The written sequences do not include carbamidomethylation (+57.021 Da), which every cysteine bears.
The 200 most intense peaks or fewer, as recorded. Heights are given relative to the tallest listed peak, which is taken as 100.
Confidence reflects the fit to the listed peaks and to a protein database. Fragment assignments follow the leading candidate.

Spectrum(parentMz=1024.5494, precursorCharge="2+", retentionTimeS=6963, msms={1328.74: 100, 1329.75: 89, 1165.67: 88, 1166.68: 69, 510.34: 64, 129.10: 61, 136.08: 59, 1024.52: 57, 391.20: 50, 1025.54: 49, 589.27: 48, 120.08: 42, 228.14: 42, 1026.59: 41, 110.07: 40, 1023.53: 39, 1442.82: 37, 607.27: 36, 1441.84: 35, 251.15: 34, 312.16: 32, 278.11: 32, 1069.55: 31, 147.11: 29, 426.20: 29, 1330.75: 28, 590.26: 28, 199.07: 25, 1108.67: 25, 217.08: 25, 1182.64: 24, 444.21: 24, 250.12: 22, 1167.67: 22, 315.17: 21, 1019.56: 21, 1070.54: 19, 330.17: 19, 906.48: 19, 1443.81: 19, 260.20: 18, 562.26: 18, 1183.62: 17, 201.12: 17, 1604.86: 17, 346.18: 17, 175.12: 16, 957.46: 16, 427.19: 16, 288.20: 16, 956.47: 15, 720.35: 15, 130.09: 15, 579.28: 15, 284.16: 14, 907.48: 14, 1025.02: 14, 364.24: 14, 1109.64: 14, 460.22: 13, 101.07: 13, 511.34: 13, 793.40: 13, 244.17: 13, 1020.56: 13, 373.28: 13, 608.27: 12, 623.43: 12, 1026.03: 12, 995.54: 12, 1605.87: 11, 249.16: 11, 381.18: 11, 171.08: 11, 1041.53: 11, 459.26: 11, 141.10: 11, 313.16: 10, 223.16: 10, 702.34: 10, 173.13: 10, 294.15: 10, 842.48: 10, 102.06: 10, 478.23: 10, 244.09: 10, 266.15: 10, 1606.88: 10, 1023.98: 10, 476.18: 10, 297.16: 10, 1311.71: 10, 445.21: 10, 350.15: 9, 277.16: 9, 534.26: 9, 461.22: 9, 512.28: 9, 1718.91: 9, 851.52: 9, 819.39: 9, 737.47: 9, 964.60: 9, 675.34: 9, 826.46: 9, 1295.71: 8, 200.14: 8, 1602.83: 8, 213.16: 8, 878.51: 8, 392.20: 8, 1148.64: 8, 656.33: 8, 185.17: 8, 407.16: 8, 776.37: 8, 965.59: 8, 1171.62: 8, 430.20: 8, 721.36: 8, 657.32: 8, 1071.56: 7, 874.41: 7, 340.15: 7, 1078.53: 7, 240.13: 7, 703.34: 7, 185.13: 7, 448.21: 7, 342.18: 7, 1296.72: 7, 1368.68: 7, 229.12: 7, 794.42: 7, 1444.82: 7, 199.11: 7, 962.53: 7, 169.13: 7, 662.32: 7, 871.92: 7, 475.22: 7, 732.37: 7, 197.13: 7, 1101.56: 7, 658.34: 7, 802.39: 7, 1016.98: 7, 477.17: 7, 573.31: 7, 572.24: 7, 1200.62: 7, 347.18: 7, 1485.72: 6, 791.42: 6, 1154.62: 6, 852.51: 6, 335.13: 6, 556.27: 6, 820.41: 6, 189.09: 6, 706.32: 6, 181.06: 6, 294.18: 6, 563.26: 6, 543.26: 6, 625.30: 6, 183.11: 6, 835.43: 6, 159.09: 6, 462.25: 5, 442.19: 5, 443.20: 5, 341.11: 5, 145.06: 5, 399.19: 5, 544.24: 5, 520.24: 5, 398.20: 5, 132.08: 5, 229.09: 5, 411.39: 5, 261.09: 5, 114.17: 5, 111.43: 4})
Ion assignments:
y1 147.11
y2 260.20
y3 373.28
y4 510.34
y5 623.43
y6 737.47
y7 851.52
y8 964.60
y10 1108.67
y11 1165.67
y12 1328.74
y13 1441.84
y15 1718.91
b2 217.08
b3 330.17
b4 444.21
b5 607.27
b6 720.35
y1-H2O 129.10
y1-NH3 130.09
y11-NH3 1148.64
y12-NH3 1311.71
b2-H2O 199.07
b3-H2O 312.16
b4-H2O 426.20
b4-NH3 427.19
b5-H2O 589.27
b6-H2O 702.34
b6-NH3 703.34
a1 102.06
a2 189.09
a5 579.28
GS internal 145.06
SI-CO internal 173.13
SI-H2O internal 183.11
IN-CO internal 200.14
SI internal 201.12
IH-CO internal 223.16
IN internal 228.14
NN internal 229.09
YL-CO internal 249.16
NY-CO internal 250.12
IH internal 251.15
YL internal 277.16
NY internal 278.11
SIN-H2O internal 297.16
SIN internal 315.17
LNN internal 342.18
IHL internal 364.24
INY internal 391.20
SINY internal 478.23
Imm-H 110.07
Imm-Y 136.08
b3-H2O+i 313.16
b4+i 445.21
y4+i 511.34
b5+i 608.27
b6+i 721.36
y11+i 1166.68
y12+i 1329.75
y12+2i 1330.75
Peptide: ESINYLYGGSLNNIHLLK (0.99)
Molecular formula: C93H146N24O28
Error: +5.1 ppm
Share of listed intensity explained: 52%
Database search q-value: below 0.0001
Protein: ER membrane protein complex subunit 1 (CAALFM_C501410CA, A0A1D8PN56)
Species: Candida albicans
Observed mass: 2047.084 Da
Residues the ladder does not order: E1-S2, G9-S10

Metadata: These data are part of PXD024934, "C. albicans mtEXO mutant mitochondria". This sample is of Candida albicans origin. Sample conditions: material: isolated mitochondria; extract: FASP trypsin digest. The protease here was trypsin. The instrument in this experiment was LTQ Orbitrap Elite; ions were fragmented by HCD.